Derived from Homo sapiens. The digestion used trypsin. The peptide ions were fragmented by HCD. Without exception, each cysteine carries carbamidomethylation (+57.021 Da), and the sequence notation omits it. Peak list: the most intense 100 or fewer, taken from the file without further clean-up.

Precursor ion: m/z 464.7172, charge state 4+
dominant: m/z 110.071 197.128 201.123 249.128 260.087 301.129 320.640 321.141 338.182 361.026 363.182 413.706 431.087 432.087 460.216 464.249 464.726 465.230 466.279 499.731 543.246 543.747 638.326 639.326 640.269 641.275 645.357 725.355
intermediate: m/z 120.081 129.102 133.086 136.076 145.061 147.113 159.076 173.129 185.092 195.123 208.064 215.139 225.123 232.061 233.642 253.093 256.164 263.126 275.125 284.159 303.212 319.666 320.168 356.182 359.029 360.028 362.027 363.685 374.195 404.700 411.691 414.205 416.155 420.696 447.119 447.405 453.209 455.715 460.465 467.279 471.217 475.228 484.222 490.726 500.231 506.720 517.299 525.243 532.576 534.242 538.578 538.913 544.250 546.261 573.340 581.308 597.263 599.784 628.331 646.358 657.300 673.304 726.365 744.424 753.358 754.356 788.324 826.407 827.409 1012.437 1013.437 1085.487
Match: (ac)-SLYHDISGDTSGDYRK
Est. probability: 99%
Chemical formula: C79H118N22O30
Calculated monoisotopic mass: 1854.8384 Da
Precursor error: +0.7 ppm
Intensity explained: 51%
Bond coverage: 14 of 15
Taxon: Homo sapiens
Peaks accounted for: 110.071 Imm-H | 129.102 y1-H2O | 136.076 Imm-Y | 145.061 SG internal | 147.113 y1 | 173.129 IS-CO internal | 201.123 IS internal | 215.139 a2 | 225.123 b2-H2O | 233.642 y3++ | 253.093 HD internal | 260.087 SGD internal | 263.126 b4-H2O++ | 301.129 YH internal | 303.212 y2 | 319.666 y5++ | 320.168 y5++ isotope | 320.640 b5-H2O++ | 321.141 b5-H2O++ isotope | 363.182 y6++ | 363.685 y6++ isotope | 404.700 y7-H2O++ | 413.706 y7++ | 414.205 y7++ isotope | 416.155 YHD internal | 420.696 b7-H2O++ | 453.209 HDIS internal | 460.216 parent-H2O++++ | 460.465 parent-NH3++++ | 471.217 y8++ | 484.222 y13+++ | 490.726 y9-H2O++ | 499.731 y9++ | 500.231 y9++ isotope | 506.720 b9-H2O++ | 525.243 b4-H2O | 534.242 y10-H2O++ | 538.578 y14+++ | 538.913 y14+++ isotope | 581.308 y4 | 599.784 y11++ | 638.326 y5 | 639.326 y5 isotope | 640.269 b5-H2O | 641.275 b5-H2O isotope | 657.300 y12++ | 725.355 y6 | 726.365 y6 isotope | 753.358 b6-H2O | 754.356 b6-H2O isotope | 826.407 y7 | 827.409 y7 isotope | 1012.437 b9-H2O | 1013.437 b9-H2O isotope | 1085.487 y10